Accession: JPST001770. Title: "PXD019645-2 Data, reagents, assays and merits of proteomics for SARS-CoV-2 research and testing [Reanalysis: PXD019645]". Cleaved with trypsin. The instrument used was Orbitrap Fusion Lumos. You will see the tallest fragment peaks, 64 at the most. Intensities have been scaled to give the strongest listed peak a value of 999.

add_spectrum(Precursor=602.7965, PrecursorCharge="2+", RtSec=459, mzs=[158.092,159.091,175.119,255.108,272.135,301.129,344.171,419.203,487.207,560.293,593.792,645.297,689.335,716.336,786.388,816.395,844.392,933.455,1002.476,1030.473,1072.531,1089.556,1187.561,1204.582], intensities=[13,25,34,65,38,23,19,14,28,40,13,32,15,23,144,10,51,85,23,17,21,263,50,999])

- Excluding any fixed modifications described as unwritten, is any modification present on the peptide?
  Modifications to report: none.

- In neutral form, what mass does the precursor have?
  Multiplying (m/z − 1.00728) by 2 gives a neutral mass of 1203.578 Da.

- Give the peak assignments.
  m/z 175.119: y1
m/z 560.293: y4
m/z 689.335: y5
m/z 786.388: y6
m/z 933.455: y7
m/z 1089.556: y8
m/z 272.135: b2
m/z 419.203: b3
m/z 645.297: b5
m/z 716.336: b6
m/z 844.392: b7
m/z 1030.473: b8
m/z 158.092: y1-17
m/z 344.171: y2-17
m/z 1072.531: y8-17
m/z 255.108: b2-17
m/z 816.395: a7
m/z 1002.476: a8
m/z 593.792: precursor-18(2+)
m/z 1204.582: precursor
m/z 159.091: imm. W

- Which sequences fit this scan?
  DRFPEAQWR
Probability: 99%